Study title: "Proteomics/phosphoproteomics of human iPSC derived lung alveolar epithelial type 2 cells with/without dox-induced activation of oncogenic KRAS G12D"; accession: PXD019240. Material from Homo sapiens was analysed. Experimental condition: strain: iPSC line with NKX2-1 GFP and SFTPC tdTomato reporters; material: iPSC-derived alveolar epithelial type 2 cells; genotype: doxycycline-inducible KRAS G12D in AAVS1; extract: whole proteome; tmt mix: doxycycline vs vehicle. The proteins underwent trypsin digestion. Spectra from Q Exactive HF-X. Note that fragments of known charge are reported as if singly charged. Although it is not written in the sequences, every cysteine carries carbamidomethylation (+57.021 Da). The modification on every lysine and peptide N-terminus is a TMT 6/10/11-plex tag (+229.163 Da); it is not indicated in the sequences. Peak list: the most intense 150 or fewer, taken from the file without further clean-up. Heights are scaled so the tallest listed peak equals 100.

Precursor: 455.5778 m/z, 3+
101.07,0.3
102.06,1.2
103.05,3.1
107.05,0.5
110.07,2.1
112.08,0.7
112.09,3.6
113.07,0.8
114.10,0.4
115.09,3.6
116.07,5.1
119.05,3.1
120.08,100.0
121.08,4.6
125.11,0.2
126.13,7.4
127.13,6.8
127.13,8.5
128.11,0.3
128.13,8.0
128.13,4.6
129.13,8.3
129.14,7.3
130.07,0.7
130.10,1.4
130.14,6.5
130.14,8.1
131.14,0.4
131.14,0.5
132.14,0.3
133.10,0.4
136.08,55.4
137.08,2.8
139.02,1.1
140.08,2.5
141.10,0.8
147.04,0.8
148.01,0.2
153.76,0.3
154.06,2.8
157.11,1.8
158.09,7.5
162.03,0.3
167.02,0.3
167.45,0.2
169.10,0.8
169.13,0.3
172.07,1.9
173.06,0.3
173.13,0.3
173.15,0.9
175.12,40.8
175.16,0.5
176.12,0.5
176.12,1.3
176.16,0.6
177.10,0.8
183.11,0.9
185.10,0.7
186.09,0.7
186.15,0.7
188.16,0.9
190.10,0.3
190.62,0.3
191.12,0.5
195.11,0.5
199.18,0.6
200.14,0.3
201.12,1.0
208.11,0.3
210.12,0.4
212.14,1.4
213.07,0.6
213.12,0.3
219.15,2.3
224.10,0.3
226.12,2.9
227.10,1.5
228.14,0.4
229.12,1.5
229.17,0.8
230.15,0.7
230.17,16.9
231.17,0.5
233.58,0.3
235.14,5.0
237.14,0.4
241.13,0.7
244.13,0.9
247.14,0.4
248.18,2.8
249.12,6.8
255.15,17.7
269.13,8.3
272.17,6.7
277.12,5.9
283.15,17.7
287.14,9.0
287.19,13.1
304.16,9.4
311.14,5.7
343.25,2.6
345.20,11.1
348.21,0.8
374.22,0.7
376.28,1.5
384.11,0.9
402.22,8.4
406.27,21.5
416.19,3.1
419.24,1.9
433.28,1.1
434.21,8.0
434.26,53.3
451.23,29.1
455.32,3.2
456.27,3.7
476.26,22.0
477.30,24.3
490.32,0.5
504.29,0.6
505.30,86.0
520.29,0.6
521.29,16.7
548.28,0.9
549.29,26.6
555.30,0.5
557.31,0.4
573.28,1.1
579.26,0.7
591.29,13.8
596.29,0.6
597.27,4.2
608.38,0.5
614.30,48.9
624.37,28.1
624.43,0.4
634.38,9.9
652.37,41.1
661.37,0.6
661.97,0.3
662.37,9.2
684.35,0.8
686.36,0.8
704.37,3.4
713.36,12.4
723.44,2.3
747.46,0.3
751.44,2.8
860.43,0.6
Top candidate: GFAFVYFER
Probability: 0.99
Mods: only the fixed ones
Elemental formula: C65[13C]4H94N13[15N]O15
Monoisotopic mass: 1363.7128 Da
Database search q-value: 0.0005
Taxon: Homo sapiens
Residues whose order the peaks leave open: none
Fragment assignments:
102.06 → Imm-E
112.09 → Imm-R-NH3
120.08 → Imm-F
121.08 → Imm-F 13C
126.13 → tag reporter
127.13 → tag reporter
127.13 → tag reporter
128.13 → tag reporter
128.13 → tag reporter
129.13 → tag reporter
129.14 → tag reporter
130.14 → tag reporter
130.14 → tag reporter
131.14 → tag reporter
131.14 → tag reporter
136.08 → Imm-Y
137.08 → Imm-Y 13C
157.11 → y1-H2O
158.09 → y1-NH3
175.12 → y1
176.12 → y1 13C
219.15 → internal-FV-CO
226.12 → y3²⁺
230.17 → intact tag
231.17 → intact tag 13C
247.14 → internal-FV
249.12 → internal-FE-CO
277.12 → internal-FE
283.15 → internal-YF-CO
287.14 → y2-NH3
287.19 → b1
304.16 → y2
311.14 → internal-YF
406.27 → a2
434.21 → y3-NH3
434.26 → b2
451.23 → y3
477.30 → a3
505.30 → b3
596.29 → y4-H2O
597.27 → y4-NH3
614.30 → y4
624.37 → a4
652.37 → b4
713.36 → y5
723.44 → a5
751.44 → b5
860.43 → y6